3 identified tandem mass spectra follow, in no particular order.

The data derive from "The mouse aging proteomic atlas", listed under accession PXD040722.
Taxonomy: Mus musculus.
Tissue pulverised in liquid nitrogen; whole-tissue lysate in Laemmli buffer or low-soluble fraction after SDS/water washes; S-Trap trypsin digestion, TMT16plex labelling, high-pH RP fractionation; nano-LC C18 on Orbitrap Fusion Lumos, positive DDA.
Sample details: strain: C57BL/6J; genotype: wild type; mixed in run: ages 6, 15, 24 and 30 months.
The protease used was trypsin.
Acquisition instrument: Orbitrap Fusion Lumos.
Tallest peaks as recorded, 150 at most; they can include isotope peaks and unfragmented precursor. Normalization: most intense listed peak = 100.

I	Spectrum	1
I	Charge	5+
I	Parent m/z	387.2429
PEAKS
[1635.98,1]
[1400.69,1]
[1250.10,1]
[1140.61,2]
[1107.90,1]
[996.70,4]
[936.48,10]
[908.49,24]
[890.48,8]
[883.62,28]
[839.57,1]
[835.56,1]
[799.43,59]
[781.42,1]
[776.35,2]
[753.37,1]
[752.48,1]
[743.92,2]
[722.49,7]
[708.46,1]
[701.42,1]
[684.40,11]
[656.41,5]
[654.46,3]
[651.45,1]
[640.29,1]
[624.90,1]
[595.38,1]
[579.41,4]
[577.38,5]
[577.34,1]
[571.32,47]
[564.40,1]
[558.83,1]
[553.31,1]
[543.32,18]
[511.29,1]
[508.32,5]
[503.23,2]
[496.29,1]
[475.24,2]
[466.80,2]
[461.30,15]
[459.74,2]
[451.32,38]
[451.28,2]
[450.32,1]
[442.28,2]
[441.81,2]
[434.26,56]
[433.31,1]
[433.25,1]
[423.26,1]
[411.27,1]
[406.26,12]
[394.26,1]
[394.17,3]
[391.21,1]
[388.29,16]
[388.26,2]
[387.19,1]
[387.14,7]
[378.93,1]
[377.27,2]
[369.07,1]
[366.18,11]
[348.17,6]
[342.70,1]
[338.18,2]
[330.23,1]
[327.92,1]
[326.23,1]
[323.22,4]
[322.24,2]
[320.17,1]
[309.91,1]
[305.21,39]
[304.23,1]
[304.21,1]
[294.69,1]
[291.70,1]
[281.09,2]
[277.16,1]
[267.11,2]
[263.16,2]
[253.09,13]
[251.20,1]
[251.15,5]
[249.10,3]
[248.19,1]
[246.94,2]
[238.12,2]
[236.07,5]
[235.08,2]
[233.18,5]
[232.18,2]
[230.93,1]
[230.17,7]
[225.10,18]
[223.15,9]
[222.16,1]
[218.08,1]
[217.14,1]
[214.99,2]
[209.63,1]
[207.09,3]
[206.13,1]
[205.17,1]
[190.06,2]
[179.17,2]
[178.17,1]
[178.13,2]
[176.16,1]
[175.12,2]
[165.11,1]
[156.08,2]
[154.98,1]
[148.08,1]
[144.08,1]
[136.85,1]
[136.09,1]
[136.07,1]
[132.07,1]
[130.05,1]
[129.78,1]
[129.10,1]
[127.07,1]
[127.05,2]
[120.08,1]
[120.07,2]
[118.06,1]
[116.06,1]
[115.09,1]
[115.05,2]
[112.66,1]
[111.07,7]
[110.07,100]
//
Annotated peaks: y1 at 451.32 | y2 at 883.62 | y3 at 996.70 | y5²⁺ at 624.90 | b1 at 434.26 | b2 at 571.32 | b3 at 684.40 | b3²⁺ at 342.70 | b4 at 799.43 | b5 at 936.48 | y1-H2O at 433.31 | b2-H2O at 553.31 | b2-H2O²⁺ at 277.16 | b4-H2O at 781.42 | b4-H2O²⁺ at 391.21 | b5-H2O²⁺ at 459.74 | a1 at 406.26 | a2 at 543.32 | a3 at 656.41 | a5 at 908.49 | internal HI-CO at 223.15 | internal DH-CO at 225.10 | internal HI at 251.15 | internal DH at 253.09 | internal HID at 366.18 | internal HIDH at 503.23 | imm H at 110.07 | intact tag at 305.21 | imm H M+1 at 111.07
Potential peptides:
* (tmtpro)-EHIDHIK(tmtpro)K(tmtpro): confident
Matched intensity: 71%; Cleavages seen: 7 of 7; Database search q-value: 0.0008; Source protein: Caveolae-associated protein 4 (Cavin4, A2AMM0); Residues whose order the peaks leave open: none

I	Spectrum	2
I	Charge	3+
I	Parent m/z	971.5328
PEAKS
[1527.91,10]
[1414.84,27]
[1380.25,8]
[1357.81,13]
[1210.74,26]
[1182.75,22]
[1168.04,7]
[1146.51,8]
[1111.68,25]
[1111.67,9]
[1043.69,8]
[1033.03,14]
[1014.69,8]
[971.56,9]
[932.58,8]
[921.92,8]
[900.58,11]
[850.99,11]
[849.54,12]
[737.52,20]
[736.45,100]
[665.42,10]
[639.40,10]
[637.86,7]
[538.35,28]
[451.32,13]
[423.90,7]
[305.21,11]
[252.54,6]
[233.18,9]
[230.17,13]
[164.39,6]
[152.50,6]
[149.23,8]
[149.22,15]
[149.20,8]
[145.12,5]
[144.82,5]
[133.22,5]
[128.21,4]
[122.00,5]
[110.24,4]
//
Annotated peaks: y1 at 451.32 | y2 at 538.35 | y3 at 639.40 | y4 at 736.45 | y5 at 849.54 | b1 at 737.52 | b2 at 900.58 | b4 at 1111.68 | b5 at 1210.74 | b6 at 1357.81 | b7 at 1414.84 | b8 at 1527.91 | a5 at 1182.75 | intact tag at 305.21
Potential peptides:
* [+304.2071]-K[+304.2071]YPNVFGIGDC[+45.9877]TNLPTSK[+304.2071]: probable
Source protein: Sulfide:quinone oxidoreductase, mitochondrial (Sqor, Q9R112)

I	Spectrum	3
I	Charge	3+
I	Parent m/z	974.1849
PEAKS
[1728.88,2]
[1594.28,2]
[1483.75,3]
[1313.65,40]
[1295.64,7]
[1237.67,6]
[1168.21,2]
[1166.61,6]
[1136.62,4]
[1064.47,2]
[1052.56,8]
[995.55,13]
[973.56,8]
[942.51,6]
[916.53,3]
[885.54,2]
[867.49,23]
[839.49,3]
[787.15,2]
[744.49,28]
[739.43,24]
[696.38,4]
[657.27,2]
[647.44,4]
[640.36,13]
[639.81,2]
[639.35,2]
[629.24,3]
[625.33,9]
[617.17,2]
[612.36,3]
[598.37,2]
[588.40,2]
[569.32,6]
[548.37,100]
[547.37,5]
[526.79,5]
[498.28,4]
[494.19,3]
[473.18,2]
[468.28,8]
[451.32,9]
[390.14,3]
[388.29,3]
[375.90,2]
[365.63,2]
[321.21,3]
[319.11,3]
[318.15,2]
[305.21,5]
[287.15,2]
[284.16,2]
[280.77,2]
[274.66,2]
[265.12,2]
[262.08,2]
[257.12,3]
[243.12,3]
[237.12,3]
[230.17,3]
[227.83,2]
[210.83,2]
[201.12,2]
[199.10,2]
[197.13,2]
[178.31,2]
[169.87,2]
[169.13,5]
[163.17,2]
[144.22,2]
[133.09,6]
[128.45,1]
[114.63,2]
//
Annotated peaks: y1 at 451.32 | y2 at 548.37 | y3 at 647.44 | y4 at 744.49 | y6 at 916.53 | y8 at 1136.62 | y9 at 1237.67 | b1 at 468.28 | b2 at 569.32 | b3 at 640.36 | b4 at 739.43 | b5 at 867.49 | b6 at 995.55 | b7 at 1052.56 | b8 at 1166.61 | b9 at 1313.65 | b11 at 1483.75 | b9-H2O at 1295.64 | a3 at 612.36 | a5 at 839.49 | internal PV-CO at 169.13 | internal PV at 197.13 | internal VT at 201.12 | internal TY-CO at 237.12 | internal QQ at 257.12 | internal NM(ox) at 262.08 | internal TY at 265.12 | internal M(ox)AV at 318.15 | internal GNM(ox) at 319.11 | internal GNM(ox)A at 390.14 | intact tag at 305.21
Potential peptides:
* (tmtpro)-YTAVQQGNM(ox)AVTVTYGGDPVPK(tmtpro): confident
Matched intensity: 74%; Cleavages seen: 17 of 21; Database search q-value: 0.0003; Source protein: Filamin-C (Flnc, Q8VHX6); Residues whose order the peaks leave open: A10-V11, T12-V13, Y15-G16, G17-D18